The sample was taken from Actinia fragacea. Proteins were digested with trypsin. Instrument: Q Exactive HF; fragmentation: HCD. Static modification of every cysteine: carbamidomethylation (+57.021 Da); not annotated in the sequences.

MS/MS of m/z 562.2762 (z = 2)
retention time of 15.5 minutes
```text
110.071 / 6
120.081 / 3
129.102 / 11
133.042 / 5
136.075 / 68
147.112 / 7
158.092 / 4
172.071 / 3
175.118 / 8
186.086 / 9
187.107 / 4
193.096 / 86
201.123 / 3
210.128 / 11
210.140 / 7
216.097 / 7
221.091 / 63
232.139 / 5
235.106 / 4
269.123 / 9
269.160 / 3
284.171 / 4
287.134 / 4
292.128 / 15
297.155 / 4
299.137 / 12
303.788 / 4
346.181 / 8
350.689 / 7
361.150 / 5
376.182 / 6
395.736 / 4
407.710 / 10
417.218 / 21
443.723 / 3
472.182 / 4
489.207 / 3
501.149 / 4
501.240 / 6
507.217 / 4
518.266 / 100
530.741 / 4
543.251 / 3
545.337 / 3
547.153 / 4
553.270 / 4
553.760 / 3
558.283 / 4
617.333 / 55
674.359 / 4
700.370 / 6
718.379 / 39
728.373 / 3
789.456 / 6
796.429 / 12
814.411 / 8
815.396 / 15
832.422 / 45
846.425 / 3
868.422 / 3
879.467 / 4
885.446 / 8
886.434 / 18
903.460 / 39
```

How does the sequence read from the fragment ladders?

Taking the precursor at m/z 562.2762 with its charge of 2+, we get a neutral mass of 1122.538 Da.

We read the y series from the C-terminus, starting from water plus a proton (19.018):
y1 175.118: +156.100 = R
y2 232.139: +57.021 = G
y3 346.181: +114.042 = N
y4 417.218: +71.037 = A
y5 518.266: +101.048 = T
y6 617.333: +99.067 = V
y7 718.379: +101.046 = T
y8 832.422: +114.043 = N
y9 903.460: +71.038 = A
End of the y ladder to MH+: 220.09 = possibly G + Y

b ions: N-terminus first, starting mass one proton (1.007):
b2 221.091: +220.084 = possibly G + Y
b3 292.128: +71.037 = A
b5 507.217: +215.089 = possibly N + T, or Q + S

These singly charged ions give only part of the sequence: {220.084}ANTVTANGR.

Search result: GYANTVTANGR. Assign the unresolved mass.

Gap 220.084 -> GY (220.085)
Total: 1122.542 Da calculated, 1122.538 Da from the precursor.

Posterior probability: 0.99
Assigned peaks: 175.118 [y1], 232.139 [y2], 346.181 [y3], 417.218 [y4], 518.266 [y5], 617.333 [y6], 718.379 [y7], 832.422 [y8], 903.460 [y9], 221.091 [b2], 292.128 [b3], 507.217 [b5], 158.092 [y1-NH3], 501.240 [y5-NH3], 700.370 [y7-H2O], 350.689 [y7-H2O++], 814.411 [y8-H2O], 815.396 [y8-NH3], 407.710 [y8-H2O++], 885.446 [y9-H2O], 886.434 [y9-NH3], 443.723 [y9-NH3++], 489.207 [b5-H2O], 193.096 [a2], 553.270 [precursor-H2O++], 553.760 [precursor-NH3++], 172.071 [int(NG)], 186.086 [int(AN)], 201.123 [int(TV)], 216.097 [int(NT)], 235.106 [int(YA)], 269.123 [int(ANT-H2O)], 287.134 [int(ANT)], 136.075 [Imm-Y]